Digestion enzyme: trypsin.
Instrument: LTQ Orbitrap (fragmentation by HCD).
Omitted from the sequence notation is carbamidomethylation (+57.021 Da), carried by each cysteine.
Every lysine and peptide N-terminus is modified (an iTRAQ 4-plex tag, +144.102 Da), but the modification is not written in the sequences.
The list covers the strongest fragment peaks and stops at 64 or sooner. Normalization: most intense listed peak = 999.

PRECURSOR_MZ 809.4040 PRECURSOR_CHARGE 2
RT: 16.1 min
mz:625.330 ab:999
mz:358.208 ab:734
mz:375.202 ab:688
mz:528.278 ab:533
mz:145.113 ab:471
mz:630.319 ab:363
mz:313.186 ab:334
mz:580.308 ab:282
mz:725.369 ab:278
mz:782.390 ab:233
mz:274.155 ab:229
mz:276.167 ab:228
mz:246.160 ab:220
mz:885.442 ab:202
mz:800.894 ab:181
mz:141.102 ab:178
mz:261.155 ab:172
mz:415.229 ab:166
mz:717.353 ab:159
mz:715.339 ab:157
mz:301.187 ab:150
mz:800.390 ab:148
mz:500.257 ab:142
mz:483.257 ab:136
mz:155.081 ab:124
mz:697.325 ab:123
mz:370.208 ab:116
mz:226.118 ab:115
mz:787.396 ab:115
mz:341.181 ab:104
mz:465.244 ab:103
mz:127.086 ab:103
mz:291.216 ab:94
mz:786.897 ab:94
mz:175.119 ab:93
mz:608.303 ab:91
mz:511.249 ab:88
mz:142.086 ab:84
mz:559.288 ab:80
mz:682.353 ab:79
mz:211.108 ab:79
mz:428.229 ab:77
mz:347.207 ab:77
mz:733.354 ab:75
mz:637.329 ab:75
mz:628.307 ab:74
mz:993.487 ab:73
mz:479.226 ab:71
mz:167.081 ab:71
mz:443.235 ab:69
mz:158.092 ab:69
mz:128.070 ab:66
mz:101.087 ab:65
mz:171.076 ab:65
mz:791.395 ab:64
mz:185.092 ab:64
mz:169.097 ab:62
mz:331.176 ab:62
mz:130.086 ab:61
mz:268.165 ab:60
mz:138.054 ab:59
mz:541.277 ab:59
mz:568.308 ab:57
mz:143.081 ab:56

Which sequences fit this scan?
1. ETPSSSPASPQETR [highly likely, 90%]

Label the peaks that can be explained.
175.119 y1
276.167 y2
630.319 y5
717.353 y6
885.442 y8
274.155 b1
375.202 b2
559.288 b4
733.354 b6
158.092 y1-NH3
541.277 b4-H2O
628.307 b5-H2O
715.339 b6-H2O
246.160 a1
347.207 a2
800.390 precursor-H2O++
800.894 precursor-NH3++

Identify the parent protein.
Sorbin and SH3 domain-containing protein 1 (SORBS1, Q9BX66), residues 81 to 94.

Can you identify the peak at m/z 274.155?
The signal at m/z 274.155 is annotated b1: the first residue (E), charge 1+.

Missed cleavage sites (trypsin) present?
No site was missed.